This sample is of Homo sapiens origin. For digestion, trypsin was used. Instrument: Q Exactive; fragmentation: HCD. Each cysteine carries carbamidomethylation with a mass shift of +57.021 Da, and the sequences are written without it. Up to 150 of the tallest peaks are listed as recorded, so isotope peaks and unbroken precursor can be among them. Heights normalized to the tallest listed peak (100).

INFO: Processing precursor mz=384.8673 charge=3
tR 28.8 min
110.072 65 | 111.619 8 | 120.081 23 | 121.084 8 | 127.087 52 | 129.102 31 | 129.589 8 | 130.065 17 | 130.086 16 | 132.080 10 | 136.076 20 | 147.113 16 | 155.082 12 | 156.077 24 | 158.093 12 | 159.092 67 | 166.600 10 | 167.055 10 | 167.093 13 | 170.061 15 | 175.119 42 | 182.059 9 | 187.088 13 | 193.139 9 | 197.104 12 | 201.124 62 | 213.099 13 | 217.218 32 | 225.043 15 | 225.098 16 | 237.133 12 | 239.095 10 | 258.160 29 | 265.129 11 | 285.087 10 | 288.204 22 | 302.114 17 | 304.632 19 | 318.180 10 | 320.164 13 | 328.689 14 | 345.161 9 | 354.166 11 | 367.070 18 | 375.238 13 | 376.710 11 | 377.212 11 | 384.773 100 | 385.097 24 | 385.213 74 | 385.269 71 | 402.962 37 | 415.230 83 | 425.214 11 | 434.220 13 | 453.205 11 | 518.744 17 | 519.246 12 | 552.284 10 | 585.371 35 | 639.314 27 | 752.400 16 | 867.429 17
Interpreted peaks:
m/z 147.11: y1+ +K
m/z 318.18: y3+ +GN
m/z 415.23: y4+ +P
m/z 552.28: y5+ +H
m/z 639.31: y6+ +S
m/z 320.16: y6++
m/z 752.40: y7+ +I
m/z 376.71: y7++
m/z 867.43: y8+ +D
m/z 434.22: y8++
m/z 129.10: y1-H2O+
m/z 130.09: y1-NH3+
m/z 425.21: y8-H2O++
m/z 518.74: y9-NH3++
m/z 258.16: a2+
m/z 453.21: int DISH
m/z 110.07: immonium H
m/z 159.09: immonium W
m/z 377.21: y7++ isotope
m/z 519.25: y9-NH3++ isotope
Match: VWDISHPGNK - 99%
Calculated mass: 1151.5724 Da; Explained intensity: 33%; Bond coverage: 7 of 9; Neutral mass: 1151.580 Da